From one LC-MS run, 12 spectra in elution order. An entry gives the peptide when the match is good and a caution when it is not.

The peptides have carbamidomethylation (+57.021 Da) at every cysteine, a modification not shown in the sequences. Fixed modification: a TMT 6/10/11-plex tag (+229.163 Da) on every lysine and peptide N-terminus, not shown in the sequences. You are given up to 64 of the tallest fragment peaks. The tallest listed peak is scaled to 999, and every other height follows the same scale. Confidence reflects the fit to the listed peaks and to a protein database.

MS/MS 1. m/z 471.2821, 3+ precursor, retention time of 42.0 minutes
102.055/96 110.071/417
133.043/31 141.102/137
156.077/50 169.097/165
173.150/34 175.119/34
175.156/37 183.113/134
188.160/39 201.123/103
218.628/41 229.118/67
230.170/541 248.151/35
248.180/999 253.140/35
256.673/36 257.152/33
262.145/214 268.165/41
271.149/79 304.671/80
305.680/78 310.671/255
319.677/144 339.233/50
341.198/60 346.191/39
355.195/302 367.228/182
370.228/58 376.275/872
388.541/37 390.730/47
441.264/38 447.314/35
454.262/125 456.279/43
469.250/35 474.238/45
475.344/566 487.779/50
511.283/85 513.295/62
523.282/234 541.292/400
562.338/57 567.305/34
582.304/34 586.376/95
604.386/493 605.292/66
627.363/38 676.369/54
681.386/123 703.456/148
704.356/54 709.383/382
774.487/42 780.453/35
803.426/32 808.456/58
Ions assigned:
376.275: y1
475.344: y2
604.386: y3
703.456: y4
774.487: y5
367.228: b1
454.262: b2
541.292: b3
271.149: b3^2
319.677: b4^2
709.383: b5
355.195: b5^2
808.456: b6
469.250: b7^2
586.376: y3-H2O
218.628: b2-H2O^2
523.282: b3-H2O
262.145: b3-H2O^2
310.671: b4-H2O^2
346.191: b5-H2O^2
339.233: a1
513.295: a3
681.386: a5
780.453: a6
141.102: internal PA-CO
169.097: internal PA
201.123: internal VE-CO
229.118: internal VE
268.165: internal PAV
102.055: imm. E
110.071: imm. H
230.170: intact tag
Top candidate: HSSPAVEVK, probability 99%
Molecular formula: C57[13C]8H108N14[15N]2O18; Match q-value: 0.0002

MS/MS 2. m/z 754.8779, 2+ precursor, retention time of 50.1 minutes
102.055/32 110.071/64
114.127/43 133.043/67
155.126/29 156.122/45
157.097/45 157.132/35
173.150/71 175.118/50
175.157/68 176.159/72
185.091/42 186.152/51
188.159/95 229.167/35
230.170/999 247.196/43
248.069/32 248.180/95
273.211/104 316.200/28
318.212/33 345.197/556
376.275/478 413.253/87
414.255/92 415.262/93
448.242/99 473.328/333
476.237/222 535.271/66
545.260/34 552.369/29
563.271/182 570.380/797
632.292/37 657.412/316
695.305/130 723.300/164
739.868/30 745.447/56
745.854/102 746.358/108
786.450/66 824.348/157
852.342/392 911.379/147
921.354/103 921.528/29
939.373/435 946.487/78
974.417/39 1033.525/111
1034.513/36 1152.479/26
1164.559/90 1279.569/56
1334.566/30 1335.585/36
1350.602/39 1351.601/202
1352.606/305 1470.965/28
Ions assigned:
376.275: y1
473.328: y2
570.380: y3
657.412: y4
786.450: y5
946.487: y6
1033.525: y7
1164.559: y8
345.197: b1
476.237: b2
563.271: b3
723.300: b4
852.342: b5
939.373: b6
552.369: y3-H2O
545.260: b3-H2O
921.354: b6-H2O
448.242: a2
535.271: a3
695.305: a4
824.348: a5
911.379: a6
746.358: p-NH3^2
157.097: internal SP-CO
185.091: internal SP
248.069: internal SC
102.055: imm. E
133.043: imm. C(cam)
230.170: intact tag
Top candidate: DMSCESPPK, probability 99%
Molecular formula: C57[13C]8H107N13[15N]2O21S2; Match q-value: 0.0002; From protein: Complement factor H (CFH, A0A8C0S2A6); Taxon: Canis lupus

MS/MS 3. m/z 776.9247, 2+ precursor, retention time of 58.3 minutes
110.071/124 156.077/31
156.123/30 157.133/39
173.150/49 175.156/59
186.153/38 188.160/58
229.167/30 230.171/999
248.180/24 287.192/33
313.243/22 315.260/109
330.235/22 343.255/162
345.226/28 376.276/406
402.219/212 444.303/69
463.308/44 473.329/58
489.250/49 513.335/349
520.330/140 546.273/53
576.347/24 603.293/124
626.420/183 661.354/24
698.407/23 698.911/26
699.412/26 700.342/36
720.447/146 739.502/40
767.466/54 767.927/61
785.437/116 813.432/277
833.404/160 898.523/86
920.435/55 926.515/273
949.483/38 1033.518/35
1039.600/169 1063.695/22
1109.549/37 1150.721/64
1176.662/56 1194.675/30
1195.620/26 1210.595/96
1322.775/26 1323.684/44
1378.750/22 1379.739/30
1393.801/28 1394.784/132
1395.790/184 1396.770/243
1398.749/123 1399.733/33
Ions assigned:
376.276: y1
463.308: y2
520.330: y3
720.447: y5
1109.549: y9
1210.595: y10
343.255: b1
444.303: b2
661.354: b4
833.404: b6
920.435: b7
1033.518: b8
546.273: y9-H2O^2
315.260: a1
230.171: intact tag
Top candidate: ITCGGDSIGSK, probability 80% / LTCGGDSIGSK, probability 20%
Further peaks fit a co-eluting peptide: GDSGGPLIIHK [z=2] - b2 402.219, b3 489.250, y2 513.335, b5 603.293, y3 626.420, b6 700.342, y4 739.502, b7 813.432, b8 926.515, b9 1039.600, y9 1150.721, b10 1176.662

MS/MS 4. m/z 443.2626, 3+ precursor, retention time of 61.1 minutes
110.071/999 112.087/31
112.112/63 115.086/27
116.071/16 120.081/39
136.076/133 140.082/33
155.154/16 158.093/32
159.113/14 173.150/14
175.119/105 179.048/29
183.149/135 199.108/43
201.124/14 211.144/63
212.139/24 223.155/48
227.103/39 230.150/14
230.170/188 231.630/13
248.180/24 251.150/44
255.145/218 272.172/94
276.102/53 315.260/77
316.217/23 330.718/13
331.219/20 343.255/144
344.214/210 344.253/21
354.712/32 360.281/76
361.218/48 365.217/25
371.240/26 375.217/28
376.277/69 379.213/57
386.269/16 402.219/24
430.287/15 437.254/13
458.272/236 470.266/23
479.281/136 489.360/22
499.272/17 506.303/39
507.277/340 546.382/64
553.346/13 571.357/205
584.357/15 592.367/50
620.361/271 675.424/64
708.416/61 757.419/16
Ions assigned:
175.119: y1
272.172: y2
371.240: y3
458.272: y4
571.357: y5
708.416: y6
354.712: y6^2
344.214: b1
507.277: b2
620.361: b3
757.419: b4
379.213: b4^2
158.093: y1-NH3
255.145: y2-NH3
553.346: y5-H2O
470.266: b6-H2O^2
316.217: a1
479.281: a2
592.367: a3
437.254: p-H2O^3
201.124: internal LS
223.155: internal LH-CO
251.150: internal LH
110.071: imm. H
112.087: imm. R-NH3
136.076: imm. Y
230.170: intact tag
Top candidate: NYLHLSVPR, probability 99%
Molecular formula: C58[13C]4H99N16[15N]O15; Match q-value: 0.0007

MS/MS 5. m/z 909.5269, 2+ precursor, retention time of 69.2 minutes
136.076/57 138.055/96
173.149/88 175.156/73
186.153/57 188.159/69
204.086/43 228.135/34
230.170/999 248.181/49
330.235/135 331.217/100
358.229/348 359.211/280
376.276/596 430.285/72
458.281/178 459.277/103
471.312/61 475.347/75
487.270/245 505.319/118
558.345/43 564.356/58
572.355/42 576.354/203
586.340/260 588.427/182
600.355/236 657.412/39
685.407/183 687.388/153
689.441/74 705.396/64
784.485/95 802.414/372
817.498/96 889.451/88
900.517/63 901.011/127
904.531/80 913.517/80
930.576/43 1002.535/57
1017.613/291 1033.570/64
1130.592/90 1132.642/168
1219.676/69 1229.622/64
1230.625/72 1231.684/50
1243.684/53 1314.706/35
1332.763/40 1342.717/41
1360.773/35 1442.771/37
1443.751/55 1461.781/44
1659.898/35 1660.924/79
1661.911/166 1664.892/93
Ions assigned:
376.276: y1
505.319: y2
576.354: y3
689.441: y4
817.498: y5
930.576: y6
1017.613: y7
358.229: b1
487.270: b2
600.355: b3
687.388: b4
1442.771: b11
558.345: y3-H2O
330.235: a1
459.277: a2
572.355: a3
900.517: p-H2O^2
901.011: p-NH3^2
230.170: intact tag
Top candidate: QELSNSLQIAEK, probability 99%
Molecular formula: C73[13C]8H138N18[15N]2O26; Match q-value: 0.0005; From protein: Clusterin (CLU, P25473); Taxon: Canis lupus

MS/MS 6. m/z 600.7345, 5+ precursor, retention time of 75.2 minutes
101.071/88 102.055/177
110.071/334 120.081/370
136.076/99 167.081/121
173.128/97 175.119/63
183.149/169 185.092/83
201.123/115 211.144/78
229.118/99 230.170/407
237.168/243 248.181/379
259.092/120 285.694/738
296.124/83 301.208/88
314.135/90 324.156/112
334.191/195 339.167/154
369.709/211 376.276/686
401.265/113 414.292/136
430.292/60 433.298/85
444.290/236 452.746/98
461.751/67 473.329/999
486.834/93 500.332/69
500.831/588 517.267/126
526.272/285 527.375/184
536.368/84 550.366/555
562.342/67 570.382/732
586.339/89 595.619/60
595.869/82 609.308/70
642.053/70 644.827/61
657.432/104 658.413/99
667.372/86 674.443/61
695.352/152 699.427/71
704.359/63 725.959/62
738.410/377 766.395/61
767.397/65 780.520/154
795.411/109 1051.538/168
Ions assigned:
376.276: y1
473.329: y2
237.168: y2^2
570.382: y3
285.694: y3^2
780.520: y5
667.372: b5
334.191: b5^2
738.410: b6
369.709: b6^2
461.751: b8^2
1051.538: b9
526.272: b9^2
704.359: b13^2
452.746: b8-H2O^2
517.267: b9-H2O^2
609.308: b11-H2O^2
644.827: b12-H2O^2
695.352: b13-H2O^2
795.411: b15-H2O^2
167.081: internal PS-H2O
173.128: internal TV-CO
183.149: internal PL-CO
185.092: internal PS
201.123: internal TV
211.144: internal PL
229.118: internal VE
259.092: internal EE
296.124: internal PSE-H2O
314.135: internal PSE
102.055: imm. E
110.071: imm. H
230.170: intact tag
Top candidate: THAAGAPSEPSATVTVEELAAPLPPK, probability 90%
Molecular formula: C128[13C]8H221N31[15N]2O42; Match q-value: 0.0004; From protein: Alpha-1-B glycoprotein (A1BG, A0A8I3MIF9); Taxon: Canis lupus

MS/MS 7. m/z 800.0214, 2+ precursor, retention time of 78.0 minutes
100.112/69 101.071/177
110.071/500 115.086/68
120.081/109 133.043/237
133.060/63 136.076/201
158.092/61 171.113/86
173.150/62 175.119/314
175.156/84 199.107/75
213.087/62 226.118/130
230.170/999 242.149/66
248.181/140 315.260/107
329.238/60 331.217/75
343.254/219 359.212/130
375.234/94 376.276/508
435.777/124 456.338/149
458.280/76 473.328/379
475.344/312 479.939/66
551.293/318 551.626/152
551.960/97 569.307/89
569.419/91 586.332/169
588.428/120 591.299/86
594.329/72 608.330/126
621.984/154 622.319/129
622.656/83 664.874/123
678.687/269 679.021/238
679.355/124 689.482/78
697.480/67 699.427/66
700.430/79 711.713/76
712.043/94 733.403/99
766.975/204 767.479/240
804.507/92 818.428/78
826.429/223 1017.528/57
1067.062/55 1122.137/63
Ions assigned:
376.276: y1
473.328: y2
343.254: b1
456.338: b2
569.419: b3
697.480: b4
315.260: a1
101.071: imm. Q
230.170: intact tag
Top candidate: LLLQQTSLPK, probability 90%
Molecular formula: C68[13C]8H133N15[15N]2O19; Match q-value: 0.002; From protein: Alpha-2-macroglobulin (A2M, A0A8C0PDB0); Taxon: Canis lupus

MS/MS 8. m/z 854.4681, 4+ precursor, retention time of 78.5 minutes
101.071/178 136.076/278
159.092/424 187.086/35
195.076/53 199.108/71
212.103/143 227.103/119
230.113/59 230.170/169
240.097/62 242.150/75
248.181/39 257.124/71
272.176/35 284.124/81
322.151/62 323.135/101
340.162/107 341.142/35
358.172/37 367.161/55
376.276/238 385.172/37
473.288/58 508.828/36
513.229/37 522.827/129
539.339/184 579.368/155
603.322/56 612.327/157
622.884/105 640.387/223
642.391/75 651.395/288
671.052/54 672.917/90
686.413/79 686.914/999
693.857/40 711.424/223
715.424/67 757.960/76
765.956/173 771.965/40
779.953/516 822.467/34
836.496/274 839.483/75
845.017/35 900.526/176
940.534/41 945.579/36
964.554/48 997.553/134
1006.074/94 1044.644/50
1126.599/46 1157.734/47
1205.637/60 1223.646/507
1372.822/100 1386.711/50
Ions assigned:
376.276: y1
539.339: y2
640.387: y3
711.424: y4
839.483: y5
940.534: y6
997.553: y7
1126.599: y8
1223.646: y9
612.327: y9^2
1386.711: y10
693.857: y10^2
945.579: b4
473.288: b4^2
1044.644: b5
522.827: b5^2
1157.734: b6
579.368: b6^2
622.884: b7^2
651.395: b8^2
1372.822: b9
686.914: b9^2
779.953: b10^2
836.496: b11^2
900.526: b12^2
964.554: b13^2
1205.637: y9-H2O
603.322: y9-H2O^2
642.391: b8-H2O^2
1006.074: b14-H2O^2
199.108: internal PE-CO
212.103: internal TQ-H2O
227.103: internal PE
230.113: internal TQ
242.150: internal LQ
257.124: internal QQ
284.124: internal PEG
340.162: internal QQT-H2O
358.172: internal QQT
385.172: internal PEGT
513.229: internal PEGTQ
101.071: imm. Q
136.076: imm. Y
159.092: imm. W
230.170: intact tag
Top candidate: KETQVLSGAWLQQTYPEGTQATYK, probability 99%
Molecular formula: C146[13C]12H247N34[15N]3O46; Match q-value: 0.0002; From protein: Complement factor H (CFH, A0A8C0S2A6); Taxon: Canis lupus

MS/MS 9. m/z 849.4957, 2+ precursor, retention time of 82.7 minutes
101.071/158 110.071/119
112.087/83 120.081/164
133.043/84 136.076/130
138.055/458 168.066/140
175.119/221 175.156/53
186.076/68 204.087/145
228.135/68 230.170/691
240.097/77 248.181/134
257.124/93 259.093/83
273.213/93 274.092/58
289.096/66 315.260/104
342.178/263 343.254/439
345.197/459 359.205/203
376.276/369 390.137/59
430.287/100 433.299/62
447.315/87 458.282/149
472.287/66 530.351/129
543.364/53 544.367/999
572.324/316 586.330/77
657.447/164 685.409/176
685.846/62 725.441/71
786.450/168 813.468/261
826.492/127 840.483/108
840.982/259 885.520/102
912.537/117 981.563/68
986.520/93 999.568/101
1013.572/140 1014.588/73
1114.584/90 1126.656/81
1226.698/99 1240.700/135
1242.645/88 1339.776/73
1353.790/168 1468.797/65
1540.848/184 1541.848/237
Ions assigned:
175.119: y1
359.205: y3
472.287: y4
586.330: y5
786.450: y7
885.520: y8
1013.572: y9
1126.656: y10
1240.700: y11
1353.790: y12
345.197: b1
458.282: b2
572.324: b3
685.409: b4
813.468: b5
912.537: b6
999.568: b7
1226.698: b9
1339.776: b10
342.178: y3-NH3
981.563: b7-H2O
430.287: a2
840.483: p-H2O^2
840.982: p-NH3^2
101.071: imm. Q
112.087: imm. R-NH3
230.170: intact tag
Top candidate: DLNLQVSINLPSR, probability 90%
Molecular formula: C71[13C]4H129N20[15N]O23; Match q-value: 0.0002; From protein: Complement C3 (C3, A0A8C0NYP3); Taxon: Canis lupus

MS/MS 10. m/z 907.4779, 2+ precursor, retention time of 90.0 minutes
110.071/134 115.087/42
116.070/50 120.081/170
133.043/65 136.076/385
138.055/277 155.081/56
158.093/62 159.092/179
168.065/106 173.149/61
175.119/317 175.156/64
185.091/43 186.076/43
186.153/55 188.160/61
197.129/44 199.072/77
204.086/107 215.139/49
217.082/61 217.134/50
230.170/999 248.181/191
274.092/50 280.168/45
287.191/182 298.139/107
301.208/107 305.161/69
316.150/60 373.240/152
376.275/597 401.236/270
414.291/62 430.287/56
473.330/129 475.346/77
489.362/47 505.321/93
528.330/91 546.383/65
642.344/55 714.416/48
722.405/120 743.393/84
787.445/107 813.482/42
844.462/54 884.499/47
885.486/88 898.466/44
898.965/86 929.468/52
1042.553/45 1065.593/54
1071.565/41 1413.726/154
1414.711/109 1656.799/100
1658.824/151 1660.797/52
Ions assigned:
175.119: y1
885.486: y7
1071.565: y8
1413.726: y12
287.191: b1
401.236: b2
642.344: b5
743.393: b6
929.468: b7
1042.553: b8
158.093: y1-NH3
305.161: y2-NH3
373.240: a2
898.466: p-H2O^2
898.965: p-NH3^2
120.081: imm. F
136.076: imm. Y
159.092: imm. W
230.170: intact tag
Top candidate: GNPGSTWLTSYVFR, probability 99%
Molecular formula: C81[13C]4H125N20[15N]O23; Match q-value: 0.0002; From protein: Complement C3 (LOC484960, A0A8C0P4C6); Taxon: Canis lupus

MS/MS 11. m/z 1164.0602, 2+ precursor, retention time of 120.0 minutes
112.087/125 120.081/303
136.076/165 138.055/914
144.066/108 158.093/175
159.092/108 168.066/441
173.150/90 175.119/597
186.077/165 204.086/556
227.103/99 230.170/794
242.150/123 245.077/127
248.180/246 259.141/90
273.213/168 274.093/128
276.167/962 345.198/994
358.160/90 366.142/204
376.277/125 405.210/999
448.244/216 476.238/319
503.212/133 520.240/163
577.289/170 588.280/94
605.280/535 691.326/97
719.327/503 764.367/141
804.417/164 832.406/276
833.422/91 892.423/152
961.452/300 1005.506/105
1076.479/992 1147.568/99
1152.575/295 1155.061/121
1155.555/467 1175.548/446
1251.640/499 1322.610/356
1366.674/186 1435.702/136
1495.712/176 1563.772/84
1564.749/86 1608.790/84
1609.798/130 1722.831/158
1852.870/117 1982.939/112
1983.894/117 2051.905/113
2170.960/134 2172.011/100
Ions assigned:
175.119: y1
276.167: y2
405.210: y3
520.240: y4
764.367: y6
892.423: y7
1005.506: y8
1152.575: y9
1251.640: y10
1366.674: y11
1495.712: y12
1608.790: y13
1722.831: y14
1982.939: y16
345.198: b1
476.238: b2
605.280: b3
719.327: b4
832.406: b5
961.452: b6
1076.479: b7
1175.548: b8
1322.610: b9
1435.702: b10
1563.772: b11
158.093: y1-NH3
259.141: y2-NH3
503.212: y4-NH3
448.244: a2
577.289: a3
691.326: a4
804.417: a5
1155.061: p-H2O^2
1155.555: p-NH3^2
242.150: internal IQ
245.077: internal ED
358.160: internal LED
112.087: imm. R-NH3
120.081: imm. F
230.170: intact tag
1609.798: y13+i
Top candidate: DMENLEDVFIQMLDETR, probability 99%
Molecular formula: C96[13C]4H160N23[15N]O35S2; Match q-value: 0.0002; From protein: Complement factor B (CFB, A0A8C0RS56); Taxon: Canis lupus

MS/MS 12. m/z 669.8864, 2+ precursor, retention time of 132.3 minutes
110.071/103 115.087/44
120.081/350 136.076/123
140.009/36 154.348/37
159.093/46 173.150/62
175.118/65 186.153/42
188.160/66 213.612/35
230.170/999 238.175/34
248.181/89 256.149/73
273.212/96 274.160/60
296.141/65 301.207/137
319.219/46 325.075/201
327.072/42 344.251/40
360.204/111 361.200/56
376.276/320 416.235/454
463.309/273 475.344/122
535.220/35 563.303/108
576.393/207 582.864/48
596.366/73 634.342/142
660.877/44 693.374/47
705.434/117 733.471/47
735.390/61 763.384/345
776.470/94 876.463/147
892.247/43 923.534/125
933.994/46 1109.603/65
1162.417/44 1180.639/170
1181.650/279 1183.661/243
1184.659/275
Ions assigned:
376.276: y1
463.309: y2
576.393: y3
705.434: y4
776.470: y5
923.534: y6
301.207: b1
416.235: b2
563.303: b3
634.342: b4
763.384: b5
876.463: b6
273.212: a1
735.390: a5
660.877: p-H2O^2
120.081: imm. F
230.170: intact tag
Top candidate: ADFAEISK, probability 99%
Molecular formula: C55[13C]8H101N11[15N]2O18; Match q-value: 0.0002; From protein: Albumin (ALB, P49822); Taxon: Canis lupus

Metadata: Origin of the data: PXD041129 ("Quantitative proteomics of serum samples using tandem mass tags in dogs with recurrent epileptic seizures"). The sample was taken from Canis lupus. Serum proteins reduced, alkylated, acetone precipitated, trypsin digested, TMT six-plex labeled, combined with internal standard pool; nanoLC C18 120 min gradient, Q Exactive Plus DDA Top8. Recorded for this sample: material: serum. Protein digestion was performed with trypsin.